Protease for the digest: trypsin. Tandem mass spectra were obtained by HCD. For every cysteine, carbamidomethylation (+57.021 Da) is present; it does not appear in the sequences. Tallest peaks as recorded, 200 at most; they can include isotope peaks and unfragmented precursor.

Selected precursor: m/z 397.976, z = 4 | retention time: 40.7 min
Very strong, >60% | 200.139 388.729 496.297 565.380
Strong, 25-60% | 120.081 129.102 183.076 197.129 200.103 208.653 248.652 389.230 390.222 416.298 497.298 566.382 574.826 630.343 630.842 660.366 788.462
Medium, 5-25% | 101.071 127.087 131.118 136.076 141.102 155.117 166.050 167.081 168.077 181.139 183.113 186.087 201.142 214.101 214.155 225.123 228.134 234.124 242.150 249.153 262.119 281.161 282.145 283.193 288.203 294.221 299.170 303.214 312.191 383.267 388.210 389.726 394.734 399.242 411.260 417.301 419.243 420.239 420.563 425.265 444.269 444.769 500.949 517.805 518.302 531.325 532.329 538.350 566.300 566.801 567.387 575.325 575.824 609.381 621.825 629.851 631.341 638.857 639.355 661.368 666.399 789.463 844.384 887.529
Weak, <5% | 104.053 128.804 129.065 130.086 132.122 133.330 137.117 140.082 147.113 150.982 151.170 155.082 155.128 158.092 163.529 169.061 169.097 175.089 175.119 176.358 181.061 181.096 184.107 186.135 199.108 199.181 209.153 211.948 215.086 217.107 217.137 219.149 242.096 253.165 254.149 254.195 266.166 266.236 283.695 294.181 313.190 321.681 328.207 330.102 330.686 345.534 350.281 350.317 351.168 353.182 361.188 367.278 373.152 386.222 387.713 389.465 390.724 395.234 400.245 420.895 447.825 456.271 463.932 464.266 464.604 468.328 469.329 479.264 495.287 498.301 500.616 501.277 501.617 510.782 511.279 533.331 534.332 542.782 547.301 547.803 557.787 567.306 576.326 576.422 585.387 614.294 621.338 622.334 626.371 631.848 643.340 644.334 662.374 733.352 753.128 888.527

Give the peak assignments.
y1 +K (147.11); y2 +R (303.21); y3 +L (416.30); y3(2+) (208.65); y4 +D (531.33); y4(2+) (266.17); y5 +E (660.37); y5(2+) (330.69); y6 +K (788.46); y6(2+) (394.73); y7 +V (887.53); y7(2+) (444.27); y8(2+) +F (517.81); y8(3+) (345.53); y9(2+) +N (574.83); y10(2+) +Q (638.86); y11(3+) +L (463.93); b2 +AQ (200.10); b3 +L (313.19); y1-18 (129.10); y1-17 (130.09); y3-17(2+) (200.14); y5-17 (643.34); y5-18(2+) (321.68); y6-17(2+) (386.22); y10-18(2+) (629.85); y10-17(2+) (630.34); b2-17 (183.08); NFV internal (361.19); imm Q (101.07); imm F (120.08); y3(2+) M+1 (209.15); y6(2+) M+1 (395.23); y3 M+1 (417.30); y7(2+) M+1 (444.77); y11(3+) M+1 (464.27); y11(3+) M+2 (464.60); y8(2+) M+1 (518.30); y4 M+1 (532.33); y4 M+2 (533.33); y4 M+3 (534.33); y9(2+) M+1 (575.33); y9(2+) M+2 (575.82); y9(2+) M+3 (576.33); y10-17(2+) M+1 (630.84); y10-17(2+) M+2 (631.34); y10-17(2+) M+3 (631.85); y10(2+) M+1 (639.36); y5 M+1 (661.37); y5 M+2 (662.37); y6 M+1 (789.46); y7 M+1 (888.53)

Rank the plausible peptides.
AQLQNFVKEDLRK
How sure: 99%

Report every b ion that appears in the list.
b2 and b3.

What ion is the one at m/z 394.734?
You are looking at y6(2+) at m/z 394.734, which corresponds to the last 6 residues (KEDLRK), charge 2+.

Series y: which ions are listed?
y1, y2, y3, y4, y5, y6, y7, y8, y9, y10 and y11.